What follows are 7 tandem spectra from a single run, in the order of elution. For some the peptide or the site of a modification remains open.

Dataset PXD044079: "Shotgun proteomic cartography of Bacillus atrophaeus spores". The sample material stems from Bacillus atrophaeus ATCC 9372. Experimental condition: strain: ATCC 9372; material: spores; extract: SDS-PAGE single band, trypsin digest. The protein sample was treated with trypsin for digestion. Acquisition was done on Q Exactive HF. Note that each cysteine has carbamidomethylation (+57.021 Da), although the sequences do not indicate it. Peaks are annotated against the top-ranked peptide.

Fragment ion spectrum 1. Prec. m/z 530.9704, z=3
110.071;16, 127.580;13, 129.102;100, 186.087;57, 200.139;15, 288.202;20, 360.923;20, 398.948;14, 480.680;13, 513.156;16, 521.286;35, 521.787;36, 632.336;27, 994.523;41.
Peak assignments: 129.102 is b2^2 | 521.787 is b9^2 | 288.202 is y2
Putative peptide: KKSELDVNQFLIR isolated at M+1
Assignment confidence: low

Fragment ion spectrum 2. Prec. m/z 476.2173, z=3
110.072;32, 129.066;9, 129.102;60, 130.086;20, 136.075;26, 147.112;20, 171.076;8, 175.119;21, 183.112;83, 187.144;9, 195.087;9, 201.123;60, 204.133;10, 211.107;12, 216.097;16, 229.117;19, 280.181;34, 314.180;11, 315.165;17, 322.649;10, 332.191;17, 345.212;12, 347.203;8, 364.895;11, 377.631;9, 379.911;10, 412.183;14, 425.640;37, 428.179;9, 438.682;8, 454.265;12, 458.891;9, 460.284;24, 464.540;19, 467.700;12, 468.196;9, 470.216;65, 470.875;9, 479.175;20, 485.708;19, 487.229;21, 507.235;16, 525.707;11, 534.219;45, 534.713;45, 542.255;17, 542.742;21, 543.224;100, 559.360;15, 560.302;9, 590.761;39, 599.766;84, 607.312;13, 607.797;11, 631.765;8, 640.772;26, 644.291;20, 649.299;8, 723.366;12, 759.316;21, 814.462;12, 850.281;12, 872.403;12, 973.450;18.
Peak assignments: 543.224 is y9^2 | 599.766 is y10^2 | 470.216 is precursor-18^3 | 129.102 is y1-18 | 201.123 is a2 | 534.713 is y9-17^2 | 534.219 is y9-18^2 | 590.761 is y10-18^2 | 280.181 is y5^2 | 640.772 is b11^2 | 460.284 is y4 | 147.112 is y1 | 130.086 is y1-17 | 229.117 is b2 | 485.708 is y8^2 | 315.165 is y3-17 | 332.191 is y3 | 559.360 is y5 | 412.183 is y7-18^2 | 211.107 is b2-18 | 850.281 is b7-18 | 314.180 is y3-18 | 204.133 is y2 | 631.765 is b11-18^2 | 649.299 is y11^2
Putative peptide: EVIDEEDVKQGK with a calcium ion in place of two protons (+37.947 Da) (unlocalised)
Assignment confidence: high
Organism: Bacillus atrophaeus

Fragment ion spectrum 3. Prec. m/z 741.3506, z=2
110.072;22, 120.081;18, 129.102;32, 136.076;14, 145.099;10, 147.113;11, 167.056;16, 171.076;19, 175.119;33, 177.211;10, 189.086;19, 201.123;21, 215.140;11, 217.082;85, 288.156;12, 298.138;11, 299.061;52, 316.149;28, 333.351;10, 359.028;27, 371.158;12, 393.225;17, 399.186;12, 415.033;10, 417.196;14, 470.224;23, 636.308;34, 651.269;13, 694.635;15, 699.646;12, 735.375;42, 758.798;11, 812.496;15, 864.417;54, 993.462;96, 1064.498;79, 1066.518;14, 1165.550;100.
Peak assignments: 1165.550 is y10 | 993.462 is y8 | 217.082 is b2 | 1064.498 is y9 | 864.417 is y7 | 735.375 is y6 | 636.308 is y5 | 175.119 is y1 | 316.149 is b3 | 470.224 is b5-18 | 201.123 is int VT | 189.086 is a2 | 120.081 is imm F | 393.225 is y3 | 417.196 is b4 | 399.186 is b4-18 | 288.156 is a3 | 298.138 is b3-18
Putative peptide: TDVTAEEVNEAFR isolated at M+1
Assignment confidence: very high
Calculated mass: 1479.6842 Da | Intensity explained: 68% | Backbone bonds with an ion: 9 of 12 | Organism: Bacillus atrophaeus

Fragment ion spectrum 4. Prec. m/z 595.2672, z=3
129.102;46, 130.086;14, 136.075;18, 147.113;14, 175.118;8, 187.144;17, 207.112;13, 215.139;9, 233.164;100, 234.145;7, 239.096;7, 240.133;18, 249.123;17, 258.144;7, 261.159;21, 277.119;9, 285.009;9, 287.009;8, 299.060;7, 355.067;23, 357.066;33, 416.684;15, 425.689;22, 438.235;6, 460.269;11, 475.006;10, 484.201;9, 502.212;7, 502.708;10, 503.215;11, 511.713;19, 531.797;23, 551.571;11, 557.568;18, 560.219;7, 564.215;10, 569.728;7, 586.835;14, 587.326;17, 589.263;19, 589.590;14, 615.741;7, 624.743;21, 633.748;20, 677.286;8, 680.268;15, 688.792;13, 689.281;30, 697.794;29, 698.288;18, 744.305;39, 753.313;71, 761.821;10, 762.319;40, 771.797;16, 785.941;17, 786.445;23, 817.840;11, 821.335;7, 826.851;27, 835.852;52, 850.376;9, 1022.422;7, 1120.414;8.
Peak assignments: none made
Putative peptide: not identified

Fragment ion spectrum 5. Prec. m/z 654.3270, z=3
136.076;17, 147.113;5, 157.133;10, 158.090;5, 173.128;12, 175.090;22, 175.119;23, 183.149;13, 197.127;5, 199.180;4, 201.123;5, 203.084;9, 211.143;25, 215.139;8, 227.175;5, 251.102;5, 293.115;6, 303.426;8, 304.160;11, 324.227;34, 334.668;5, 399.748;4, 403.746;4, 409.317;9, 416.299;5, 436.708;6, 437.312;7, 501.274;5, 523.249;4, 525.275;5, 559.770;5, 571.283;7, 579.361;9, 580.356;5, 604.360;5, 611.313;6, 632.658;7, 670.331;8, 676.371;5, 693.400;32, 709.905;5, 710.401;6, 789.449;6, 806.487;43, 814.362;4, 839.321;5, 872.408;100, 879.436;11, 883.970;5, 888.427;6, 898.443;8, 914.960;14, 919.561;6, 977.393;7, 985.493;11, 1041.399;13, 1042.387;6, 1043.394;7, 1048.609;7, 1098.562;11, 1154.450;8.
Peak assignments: 806.487 is y6 | 693.400 is y5 | 175.119 is y1 | 175.090 is a2 | 136.076 is imm Y | 914.960 is y15^2 | 1041.399 is b9 | 879.436 is y14^2 | 203.084 is b2 | 579.361 is y4 | 1048.609 is y8 | 632.658 is precursor-64^3 | 977.393 is b9-64 | 919.561 is y7 | 789.449 is y6-17 | 676.371 is y5-17 | 158.090 is y1-17 | 416.299 is y3 | 403.746 is y6^2
Putative peptide: MAGDKFDM(ox)EILNYIKR isolated at M+1
Assignment confidence: very high
Calculated mass: 1958.9594 Da | Intensity explained: 37% | Backbone bonds with an ion: 9 of 15 | Organism: Bacillus atrophaeus

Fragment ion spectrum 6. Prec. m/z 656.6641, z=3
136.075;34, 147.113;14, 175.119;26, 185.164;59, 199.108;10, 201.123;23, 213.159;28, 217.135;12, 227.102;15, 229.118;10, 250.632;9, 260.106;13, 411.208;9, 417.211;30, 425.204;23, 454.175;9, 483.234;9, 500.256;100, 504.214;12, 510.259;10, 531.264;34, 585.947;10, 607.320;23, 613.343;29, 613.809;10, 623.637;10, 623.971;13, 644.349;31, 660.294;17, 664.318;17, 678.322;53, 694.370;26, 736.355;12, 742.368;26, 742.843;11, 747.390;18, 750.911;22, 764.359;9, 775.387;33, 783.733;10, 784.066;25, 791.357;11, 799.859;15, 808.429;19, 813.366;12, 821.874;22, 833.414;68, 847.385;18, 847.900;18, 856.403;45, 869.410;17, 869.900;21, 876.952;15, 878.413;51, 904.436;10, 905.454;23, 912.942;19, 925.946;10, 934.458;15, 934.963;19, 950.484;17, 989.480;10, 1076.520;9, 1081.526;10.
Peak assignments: 500.256 is y4 | 185.164 is a2 | 878.413 is y14^2 | 136.075 is imm Y | 613.343 is y5 | 213.159 is b2 | 175.119 is y1 | 905.454 is y7 | 821.874 is y13^2 | 869.900 is y14-17^2 | 934.963 is y15^2 | 869.410 is y14-18^2 | 623.971 is y15^3 iso1 | 813.366 is y13-17^2 | 585.947 is y14^3 | 623.637 is y15^3 | 925.946 is y15-18^2 | 764.359 is y12^2 | 483.234 is y4-17 | 250.632 is y4^2
Putative peptide: VLLDQLELTYEIPNNR with a calcium ion in place of two protons (+37.947 Da) (unlocalised)
Assignment confidence: high
Organism: Bacillus atrophaeus

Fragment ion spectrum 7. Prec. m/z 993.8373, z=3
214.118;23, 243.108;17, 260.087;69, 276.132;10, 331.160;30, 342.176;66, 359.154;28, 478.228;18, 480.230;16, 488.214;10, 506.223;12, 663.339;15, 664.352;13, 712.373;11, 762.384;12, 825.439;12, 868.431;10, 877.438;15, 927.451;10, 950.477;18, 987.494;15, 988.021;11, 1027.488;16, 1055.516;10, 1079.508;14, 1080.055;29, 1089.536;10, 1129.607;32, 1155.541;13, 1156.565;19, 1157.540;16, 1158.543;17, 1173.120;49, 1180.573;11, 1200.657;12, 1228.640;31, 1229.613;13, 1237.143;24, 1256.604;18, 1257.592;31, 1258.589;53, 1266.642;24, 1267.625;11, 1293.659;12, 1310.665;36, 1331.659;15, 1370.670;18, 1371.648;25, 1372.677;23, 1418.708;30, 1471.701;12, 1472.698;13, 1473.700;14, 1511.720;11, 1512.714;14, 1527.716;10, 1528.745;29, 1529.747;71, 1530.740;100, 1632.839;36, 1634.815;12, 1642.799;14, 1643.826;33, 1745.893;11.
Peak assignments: 260.087 is b3 | 1173.120 is y21^2 | 1632.839 is y14 | 1310.665 is y23^2 | 1129.607 is y9 | 1228.640 is y22-17^2 | 1418.708 is y12 | 331.160 is a4 | 1080.055 is y19^2 | 359.154 is b4 | 1237.143 is y22^2 | 478.228 is a5 | 987.494 is precursor-18^3 | 1331.659 is y11 | 506.223 is b5 | 488.214 is b5-18
Putative peptide: SGDVFQSVNADLITLSSDKNEVIEIER isolated at M+1
Assignment confidence: high
Calculated mass: 2977.4880 Da | Intensity explained: 32% | Backbone bonds with an ion: 9 of 26 | Organism: Bacillus atrophaeus